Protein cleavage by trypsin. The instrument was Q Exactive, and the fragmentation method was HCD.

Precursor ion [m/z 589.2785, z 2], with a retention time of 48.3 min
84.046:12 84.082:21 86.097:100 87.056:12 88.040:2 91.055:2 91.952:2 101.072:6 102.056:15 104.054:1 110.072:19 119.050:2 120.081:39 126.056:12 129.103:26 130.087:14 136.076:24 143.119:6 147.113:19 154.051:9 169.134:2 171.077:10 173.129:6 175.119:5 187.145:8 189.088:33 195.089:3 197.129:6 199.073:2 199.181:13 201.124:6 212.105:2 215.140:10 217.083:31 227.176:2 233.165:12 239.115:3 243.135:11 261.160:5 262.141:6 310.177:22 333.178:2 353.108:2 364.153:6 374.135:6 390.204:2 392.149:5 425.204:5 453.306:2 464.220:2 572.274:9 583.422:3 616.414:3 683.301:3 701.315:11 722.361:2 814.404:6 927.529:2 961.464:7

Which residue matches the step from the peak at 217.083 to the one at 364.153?
Difference 147.070, in line with phenylalanine (F) (residue mass 147.068).

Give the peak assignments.
147.113: y1
310.177: y2
425.204: y3
572.274: y4
701.315: y5
814.404: y6
961.464: y7
217.083: b2
364.153: b3
129.103: y1-H2O
130.087: y1-NH3
683.301: y5-H2O
199.073: b2-H2O
189.088: a2
215.140: internal-IE-CO
233.165: internal-FI-CO
243.135: internal-IE
261.160: internal-FI
374.135: internal-EFD-H2O
390.204: internal-EFI
392.149: internal-EFD
84.046: E-H2O immonium
84.082: K-NH3 immonium
86.097: L/I immonium
88.040: D immonium
102.056: E immonium
120.081: F immonium
136.076: Y immonium

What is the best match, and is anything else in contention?
SEFIEFDYK
Assignment confidence: confident, 99%

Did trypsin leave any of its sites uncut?
No missed sites.

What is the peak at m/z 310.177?
m/z 310.177 represents y2, namely the last 2 residues (YK), charge 1+.

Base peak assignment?
What appears at m/z 86.097 is L/I immonium, namely the immonium ion of leucine or isoleucine.

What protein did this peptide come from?
Probable polyketide synthase 16 (pks16, Q869W9), residues 1279 to 1287; number of other genes with the same peptide: 1.